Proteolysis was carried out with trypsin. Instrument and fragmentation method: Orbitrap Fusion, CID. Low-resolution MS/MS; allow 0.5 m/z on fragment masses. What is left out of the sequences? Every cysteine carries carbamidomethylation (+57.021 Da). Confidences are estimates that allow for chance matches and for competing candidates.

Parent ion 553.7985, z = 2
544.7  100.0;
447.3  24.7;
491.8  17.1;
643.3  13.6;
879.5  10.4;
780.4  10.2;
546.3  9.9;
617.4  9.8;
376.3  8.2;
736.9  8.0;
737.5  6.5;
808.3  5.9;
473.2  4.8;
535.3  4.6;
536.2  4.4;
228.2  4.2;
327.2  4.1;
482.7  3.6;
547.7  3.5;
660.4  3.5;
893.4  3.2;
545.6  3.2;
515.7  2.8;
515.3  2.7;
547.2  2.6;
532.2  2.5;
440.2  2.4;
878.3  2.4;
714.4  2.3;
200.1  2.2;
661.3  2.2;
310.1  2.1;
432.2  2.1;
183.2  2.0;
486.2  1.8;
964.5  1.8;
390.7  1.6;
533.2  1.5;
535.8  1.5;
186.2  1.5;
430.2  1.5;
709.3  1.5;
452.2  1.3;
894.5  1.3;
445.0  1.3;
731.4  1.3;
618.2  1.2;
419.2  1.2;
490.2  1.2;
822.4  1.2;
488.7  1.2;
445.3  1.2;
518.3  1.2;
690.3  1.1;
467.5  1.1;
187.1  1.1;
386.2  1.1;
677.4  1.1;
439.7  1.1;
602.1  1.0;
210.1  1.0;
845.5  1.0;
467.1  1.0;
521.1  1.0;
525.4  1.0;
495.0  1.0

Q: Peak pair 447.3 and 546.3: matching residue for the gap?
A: The peaks are 99.0 apart, matching valine (V) with residue mass 99.1.

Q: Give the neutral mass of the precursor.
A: It is 1105.582 Da, since (m/z − 1.00728) × 2 gives that value.

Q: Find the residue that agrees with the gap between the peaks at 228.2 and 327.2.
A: Delta = 99.0; match: valine (V) (residue mass 99.1).

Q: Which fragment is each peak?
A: 200.1 = a2; 228.2 = b2; 310.1 = b3-NH3; 327.2 = b3; 376.3 = y3; 440.2 = y8++; 447.3 = y4; 473.2 = b4-NH3; 544.7 = prec-H2O++; 546.3 = y5; 547.2 = y5 M+1; 617.4 = y6; 643.3 = b6-NH3; 660.4 = b6; 714.4 = b7-NH3; 780.4 = y7; 879.5 = y8

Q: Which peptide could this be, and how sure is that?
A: QVVYAVANSR
How sure: very high, 99%

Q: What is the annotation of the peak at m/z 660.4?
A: m/z: 660.4 | Ion: b6 | Description: the first 6 residues (QVVYAV), charge 1+